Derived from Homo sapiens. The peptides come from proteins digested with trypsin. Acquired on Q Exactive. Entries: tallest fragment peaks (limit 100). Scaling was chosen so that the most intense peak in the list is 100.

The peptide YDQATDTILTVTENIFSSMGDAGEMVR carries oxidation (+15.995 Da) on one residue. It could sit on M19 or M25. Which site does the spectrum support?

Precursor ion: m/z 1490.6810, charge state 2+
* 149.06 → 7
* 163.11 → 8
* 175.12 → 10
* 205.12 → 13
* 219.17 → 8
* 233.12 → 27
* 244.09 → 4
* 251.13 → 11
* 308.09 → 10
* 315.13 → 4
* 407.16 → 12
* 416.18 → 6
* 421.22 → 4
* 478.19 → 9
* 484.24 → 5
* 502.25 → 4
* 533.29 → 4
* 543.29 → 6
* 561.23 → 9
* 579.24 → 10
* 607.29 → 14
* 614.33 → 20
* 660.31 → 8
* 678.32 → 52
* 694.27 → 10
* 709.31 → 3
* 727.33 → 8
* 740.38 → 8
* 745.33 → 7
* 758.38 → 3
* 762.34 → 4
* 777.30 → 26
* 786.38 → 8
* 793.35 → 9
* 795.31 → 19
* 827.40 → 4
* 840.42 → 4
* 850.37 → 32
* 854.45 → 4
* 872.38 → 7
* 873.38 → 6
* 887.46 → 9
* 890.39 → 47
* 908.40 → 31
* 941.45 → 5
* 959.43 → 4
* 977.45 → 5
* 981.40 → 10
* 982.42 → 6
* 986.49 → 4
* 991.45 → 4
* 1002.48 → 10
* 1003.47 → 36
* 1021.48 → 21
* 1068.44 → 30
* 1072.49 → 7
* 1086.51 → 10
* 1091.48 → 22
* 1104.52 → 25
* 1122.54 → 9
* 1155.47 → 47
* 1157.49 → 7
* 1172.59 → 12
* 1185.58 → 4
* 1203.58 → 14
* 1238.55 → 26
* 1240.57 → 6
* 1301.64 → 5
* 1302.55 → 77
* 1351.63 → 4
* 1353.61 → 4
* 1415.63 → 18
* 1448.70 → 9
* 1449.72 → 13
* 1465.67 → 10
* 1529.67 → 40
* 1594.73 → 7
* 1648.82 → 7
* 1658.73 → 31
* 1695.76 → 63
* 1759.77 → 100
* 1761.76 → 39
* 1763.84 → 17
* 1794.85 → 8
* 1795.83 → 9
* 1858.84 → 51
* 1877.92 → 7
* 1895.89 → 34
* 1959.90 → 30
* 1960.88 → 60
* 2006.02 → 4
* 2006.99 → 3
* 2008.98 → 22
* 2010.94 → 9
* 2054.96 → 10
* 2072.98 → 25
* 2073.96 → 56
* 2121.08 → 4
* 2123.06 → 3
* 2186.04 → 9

It is on M25, making the peptide YDQATDTILTVTENIFSSMGDAGEM[Oxidation]VR. The site that agrees with y5 at 607.29, y6 at 678.32 and y8 at 850.37 is M25 and not M19.

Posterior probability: 99%
Peak annotations: y1 175.12 | int. DQ 244.09 | int. DQA 315.13 | b3 407.16 | int. DQAT 416.18 | y3 421.22 | b4 478.19 | b5-H2O 561.23 | b5 579.24 | y5 607.29 | y6-CH4SO 614.33 | y6-H2O 660.31 | y6 678.32 | b6 694.27 | b7-H2O 777.30 | y8-CH4SO 786.38 | y7 793.35 | b7 795.31 | y8 850.37 | b8-H2O 890.39 | b8 908.40 | y9 981.40 | b9-H2O 1003.47 | b9 1021.48 | y10 1068.44 | b10-H2O 1104.52 | b10 1122.54 | y11 1155.47 | b11-H2O 1203.58 | y12-CH4SO 1238.55 | y12 1302.55 | y25(2+) 1351.63 | y13 1415.63 | y14-CH4SO 1465.67 | y14 1529.67 | y15 1658.73 | y16-CH4SO 1695.76 | y16 1759.77 | y17 1858.84 | b17-NH3 1895.89 | y18 1959.90 | y19-H2O 2054.96 | y19 2072.98 | y20 2186.04